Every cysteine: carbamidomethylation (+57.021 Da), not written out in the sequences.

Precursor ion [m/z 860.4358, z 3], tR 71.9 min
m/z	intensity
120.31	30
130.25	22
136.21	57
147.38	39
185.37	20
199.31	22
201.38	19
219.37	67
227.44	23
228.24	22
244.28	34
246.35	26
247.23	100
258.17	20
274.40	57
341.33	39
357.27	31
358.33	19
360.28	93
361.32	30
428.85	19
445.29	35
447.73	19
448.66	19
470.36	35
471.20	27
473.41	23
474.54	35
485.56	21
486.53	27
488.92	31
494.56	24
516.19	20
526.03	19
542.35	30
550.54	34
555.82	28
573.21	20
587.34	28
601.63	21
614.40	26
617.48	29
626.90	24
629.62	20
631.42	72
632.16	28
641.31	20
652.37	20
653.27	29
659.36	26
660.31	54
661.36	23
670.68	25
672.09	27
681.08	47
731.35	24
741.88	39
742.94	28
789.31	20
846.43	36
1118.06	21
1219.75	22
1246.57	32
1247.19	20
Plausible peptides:
1. RAEISN[+0.9840]AIDQYVTGTIGEGEDLVK | possible
2. RAEISNAIDQYVTGTIGEGEDLVK picked at isotope +1 | unlikely
Measured neutral mass: 2578.286 Da
Labelled peaks for the leading candidate: 136.21: Imm-Y, 660.31: y6, 147.38: y1, 341.33: y3-H2O, 846.43: y8, 470.36: b4, 474.54: y4, 550.54: b10 2+, 357.27: b3, 632.16: b11 2+, 486.53: b9 2+, 659.36: y13 2+, 246.35: y2, 661.36: y6 iso1, 130.25: y1-NH3, 789.31: y7, 428.85: b8 2+

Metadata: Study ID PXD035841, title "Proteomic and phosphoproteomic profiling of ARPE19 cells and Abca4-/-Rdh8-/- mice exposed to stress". Species listed for the study: Homo sapiens and Mus musculus. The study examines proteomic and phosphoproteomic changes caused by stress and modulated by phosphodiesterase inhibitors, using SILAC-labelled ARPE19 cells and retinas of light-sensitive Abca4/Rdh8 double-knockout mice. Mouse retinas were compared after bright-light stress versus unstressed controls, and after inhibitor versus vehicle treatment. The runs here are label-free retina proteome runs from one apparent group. Protease for the digest: trypsin. Instrument: Orbitrap Fusion Lumos; fragmentation: HCD. Expect fragment mass errors of up to 0.5 m/z.